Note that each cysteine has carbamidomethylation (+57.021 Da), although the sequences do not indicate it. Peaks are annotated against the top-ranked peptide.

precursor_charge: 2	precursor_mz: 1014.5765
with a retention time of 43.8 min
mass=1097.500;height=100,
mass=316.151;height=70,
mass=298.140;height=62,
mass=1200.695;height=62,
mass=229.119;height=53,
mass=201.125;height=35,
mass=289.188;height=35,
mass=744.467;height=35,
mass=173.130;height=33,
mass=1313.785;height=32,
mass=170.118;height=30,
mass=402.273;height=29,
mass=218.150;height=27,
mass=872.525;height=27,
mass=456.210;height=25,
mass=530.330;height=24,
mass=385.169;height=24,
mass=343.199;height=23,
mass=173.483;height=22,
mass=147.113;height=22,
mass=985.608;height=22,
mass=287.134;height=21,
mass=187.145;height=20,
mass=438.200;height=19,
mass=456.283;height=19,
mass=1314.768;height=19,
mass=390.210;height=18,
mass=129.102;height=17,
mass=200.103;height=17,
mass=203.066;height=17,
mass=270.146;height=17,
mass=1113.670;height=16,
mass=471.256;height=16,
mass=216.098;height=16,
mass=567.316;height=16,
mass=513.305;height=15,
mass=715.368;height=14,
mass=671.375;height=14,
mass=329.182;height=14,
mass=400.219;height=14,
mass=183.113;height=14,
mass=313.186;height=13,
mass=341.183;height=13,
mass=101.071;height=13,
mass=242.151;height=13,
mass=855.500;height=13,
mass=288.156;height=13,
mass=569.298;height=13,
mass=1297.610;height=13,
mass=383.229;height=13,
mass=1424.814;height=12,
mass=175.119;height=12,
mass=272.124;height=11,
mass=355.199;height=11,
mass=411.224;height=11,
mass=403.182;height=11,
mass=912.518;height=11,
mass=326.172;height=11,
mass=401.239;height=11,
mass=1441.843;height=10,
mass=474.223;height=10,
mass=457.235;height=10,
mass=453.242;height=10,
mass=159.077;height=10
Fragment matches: 147.11 y1, 218.15 y2, 289.19 y3, 402.27 y4, 530.33 y5, 744.47 y6, 872.53 y7, 985.61 y8, 1113.67 y9, 1200.70 y10, 1313.79 y11, 1441.84 y12, 229.12 b2, 316.15 b3, 715.37 b7, 129.10 y1-18, 513.31 y5-17, 855.50 y7-17, 1424.81 y12-17, 298.14 b3-18, 411.22 b4-18, 569.30 b6-18, 201.13 a2, 288.16 a3, 159.08 SA internal, 200.10 AQ internal, 203.07 DS internal, 216.10 SQ internal, 242.15 QL internal, 287.13 SAQ internal, 313.19 AQL internal, 329.18 QLS internal, 343.20 QK[hydroxyisobutyryl] internal, 400.22 LSAQ internal, 403.18 DSLS internal, 456.28 LQK[hydroxyisobutyryl] internal, 471.26 QK[hydroxyisobutyryl]Q internal, 101.07 imm. Q
Match: IDSLSAQLSQLQK[hydroxyisobutyryl]QLAAK
Certainty: highly likely
Next best: -
Modified residues: hydroxyisobutyrylation on K13
Matched intensity: 64%
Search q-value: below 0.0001
Taxon: Mus musculus
Residues whose order the peaks leave open: I1-D2, L4-A6

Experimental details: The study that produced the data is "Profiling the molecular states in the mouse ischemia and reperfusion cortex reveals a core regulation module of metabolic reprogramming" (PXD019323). Sample source (organism): Mus musculus. The peptides come from proteins digested with trypsin. Recorded with HCD fragmentation (instrument: Q Exactive Plus).